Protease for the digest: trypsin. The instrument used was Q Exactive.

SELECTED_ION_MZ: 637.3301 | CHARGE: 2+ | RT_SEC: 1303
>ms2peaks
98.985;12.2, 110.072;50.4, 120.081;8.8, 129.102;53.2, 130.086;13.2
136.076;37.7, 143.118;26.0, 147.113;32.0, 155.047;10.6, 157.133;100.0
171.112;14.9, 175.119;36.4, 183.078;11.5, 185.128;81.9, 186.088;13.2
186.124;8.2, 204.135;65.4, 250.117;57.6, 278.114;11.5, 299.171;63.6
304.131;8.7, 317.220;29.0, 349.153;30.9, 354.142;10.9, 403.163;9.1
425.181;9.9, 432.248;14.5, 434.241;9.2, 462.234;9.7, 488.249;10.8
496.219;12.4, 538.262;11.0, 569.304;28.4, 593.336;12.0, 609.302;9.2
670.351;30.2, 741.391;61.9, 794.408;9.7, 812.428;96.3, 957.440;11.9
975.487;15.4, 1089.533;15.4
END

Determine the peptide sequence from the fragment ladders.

The uncharged mass of the precursor at m/z 637.3301 (2+) is 1272.646 Da.

y fragments, read from the C-terminus, starting with one water and one proton (19.018):
y1 147.113: +128.095 = K
y2 204.135: +57.022 = G
y3 317.220: +113.085 = L/I
y4 432.248: +115.028 = D
y5 569.304: +137.056 = H
y6 670.351: +101.047 = T
y7 741.391: +71.040 = A
y8 812.428: +71.037 = A
y9 975.487: +163.059 = Y
y10 1089.533: +114.046 = N
MH+ - last y ion: 184.12 = maybe A + L/I; order not shown

Start at 1.007 (a proton) and follow the b series from the N-terminus:
b2 185.128: +184.121 = maybe A + L/I; order not shown
b3 299.171: +114.043 = N
b4 462.234: +163.063 = Y
b? 957.440: +495.206 = an open gap
Mass difference, last b ion to MH+ minus H2O: 298.20 = an open gap

So far the sequence reads <184.121>NYAATHDLGK, with masses in place of the unread parts. Read L as L or I.

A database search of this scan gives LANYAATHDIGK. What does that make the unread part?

The gap of 184.121 is LA, calculated 184.121.
Calculated mass 1272.646 Da; observed 1272.646 Da.

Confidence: very strong, 99%
Matched peaks:
ion	m/z
imm H	110.07
y_1-H2O	129.10
y_1-NH3	130.09
imm Y	136.08
int(IG-CO)	143.12
y_1	147.11
a_2	157.13
int(IG)	171.11
b_2	185.13
int(AN)	186.09
y_2-H2O	186.12
y_2	204.14
int(NY-CO)	250.12
int(NY)	278.11
b_3	299.17
y_3	317.22
int(ANY)	349.15
int(THD)	354.14
int(ATHD)	425.18
y_4	432.25
a_4	434.24
b_4	462.23
y_9++	488.25
y_5	569.30
y_6	670.35
y_7	741.39
y_8-H2O	794.41
y_8	812.43
b_9	957.44
y_9	975.49
y_10	1089.53